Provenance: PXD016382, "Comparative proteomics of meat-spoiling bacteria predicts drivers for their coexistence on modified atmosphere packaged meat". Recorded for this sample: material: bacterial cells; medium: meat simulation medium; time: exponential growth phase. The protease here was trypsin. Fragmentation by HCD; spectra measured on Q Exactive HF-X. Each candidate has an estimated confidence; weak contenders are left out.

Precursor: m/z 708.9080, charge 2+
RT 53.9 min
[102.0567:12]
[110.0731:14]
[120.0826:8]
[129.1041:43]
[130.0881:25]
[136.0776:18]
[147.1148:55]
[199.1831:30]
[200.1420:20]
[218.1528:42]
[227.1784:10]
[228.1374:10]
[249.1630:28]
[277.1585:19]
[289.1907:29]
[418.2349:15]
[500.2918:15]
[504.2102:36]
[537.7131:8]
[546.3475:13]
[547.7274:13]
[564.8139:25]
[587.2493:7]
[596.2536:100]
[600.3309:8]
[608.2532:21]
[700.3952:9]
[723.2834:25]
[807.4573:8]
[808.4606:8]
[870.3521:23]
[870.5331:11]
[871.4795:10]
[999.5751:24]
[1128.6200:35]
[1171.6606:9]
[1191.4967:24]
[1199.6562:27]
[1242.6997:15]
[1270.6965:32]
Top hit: YIIRPNIEEAAK
Conf.: very high, 99%
Runners-up: none close
Elemental formula: C64H105N17O19 | Monoisotopic mass: 1415.7773 Da | Precursor mass error: +17.1 ppm | Matched intensity: 65% | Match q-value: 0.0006
Assigned peaks: 102.0567: E immonium, 129.1041: y1-H2O, 130.0881: y1-NH3, 136.0776: Y immonium, 147.1148: y1, 199.1831: internal II-CO, 200.1420: y2-H2O, 218.1528: y2, 227.1784: internal II, 228.1374: internal NI, 249.1630: a2, 277.1585: b2, 289.1907: y3, 418.2349: y4, 500.2918: b8(2+), 546.3475: b4, 564.8139: b9(2+), 600.3309: b10(2+), 700.3952: p-NH3(2+), 870.5331: b7, 999.5751: b8, 1128.6200: b9, 1171.6606: a10, 1199.6562: b10, 1242.6997: a11, 1270.6965: b11